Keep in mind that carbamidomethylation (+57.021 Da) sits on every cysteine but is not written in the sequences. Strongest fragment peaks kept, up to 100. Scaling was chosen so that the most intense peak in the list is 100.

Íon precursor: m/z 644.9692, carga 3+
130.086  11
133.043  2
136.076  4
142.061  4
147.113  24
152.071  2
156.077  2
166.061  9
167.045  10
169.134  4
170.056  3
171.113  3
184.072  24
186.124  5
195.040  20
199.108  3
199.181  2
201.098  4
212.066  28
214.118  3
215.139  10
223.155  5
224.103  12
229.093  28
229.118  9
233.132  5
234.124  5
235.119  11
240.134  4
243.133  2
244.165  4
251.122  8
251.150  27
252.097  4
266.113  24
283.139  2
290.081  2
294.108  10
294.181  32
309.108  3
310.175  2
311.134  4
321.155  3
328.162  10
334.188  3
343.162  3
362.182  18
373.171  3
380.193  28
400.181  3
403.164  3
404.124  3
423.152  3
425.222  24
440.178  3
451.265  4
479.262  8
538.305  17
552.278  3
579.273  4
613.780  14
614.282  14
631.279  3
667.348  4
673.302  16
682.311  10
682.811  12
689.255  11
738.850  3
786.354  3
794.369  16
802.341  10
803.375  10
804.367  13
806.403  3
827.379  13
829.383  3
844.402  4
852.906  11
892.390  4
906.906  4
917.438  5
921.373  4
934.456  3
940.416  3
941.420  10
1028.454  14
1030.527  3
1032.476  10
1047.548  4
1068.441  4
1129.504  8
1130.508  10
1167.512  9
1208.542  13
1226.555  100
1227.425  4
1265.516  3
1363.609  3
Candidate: NNVEIHPTSNCEIMFK 99%
Modifications: only the fixed ones
Theoretical neutral mass: 1931.8870 Da
Precursor mass error: -0.6 ppm
Explained intensity: 69%
Source protein: Titin (Ttn, A2ASS6)
Taxon: Mus musculus
Neutral mass: 1931.886 Da
Labelled peaks:
m/z 147.113: y1
m/z 294.181: y2
m/z 425.222: y3
m/z 538.305: y4
m/z 667.348: y5
m/z 827.379: y6
m/z 941.420: y7
m/z 1028.454: y8
m/z 1129.504: y9
m/z 1226.555: y10
m/z 613.780: y10^2
m/z 1363.609: y11
m/z 682.311: y11^2
m/z 738.850: y12^2
m/z 803.375: y13^2
m/z 852.906: y14^2
m/z 229.093: b2
m/z 328.162: b3
m/z 130.086: y1-NH3
m/z 1208.542: y10-H2O
m/z 673.302: y11-H2O^2
m/z 794.369: y13-H2O^2
m/z 844.402: y14-NH3^2
m/z 212.066: b2-NH3
m/z 311.134: b3-NH3
m/z 440.178: b4-NH3
m/z 552.278: b5-H2O
m/z 201.098: a2
m/z 171.113: PT-CO internal
m/z 186.124: NV-CO internal
m/z 199.108: PT internal
m/z 214.118: NV internal
m/z 215.139: EI-CO internal
m/z 223.155: IH-CO internal
m/z 229.118: VE internal
m/z 235.119: HP internal
m/z 243.133: EI internal
m/z 251.150: IH internal
m/z 290.081: CE internal
m/z 343.162: NVE internal
m/z 362.182: EIH-H2O internal
m/z 380.193: EIH internal
m/z 400.181: PTSN internal
m/z 403.164: CEI internal
m/z 404.124: NCE internal
m/z 479.262: VEIH internal
m/z 689.255: PTSNCE internal
m/z 133.043: immonium C(cam)
m/z 614.282: y10^2 M+1
m/z 682.811: y11^2 M+1
m/z 1130.508: y9 M+1

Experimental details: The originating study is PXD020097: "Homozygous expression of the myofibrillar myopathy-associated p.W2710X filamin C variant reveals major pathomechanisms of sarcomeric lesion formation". Species sampled: Mus musculus. The sample: material: soleus muscle fiber sarcoplasm, laser-microdissected; extract: tryptic digest. Enzymatic digestion was performed using trypsin. MS used: Q Exactive.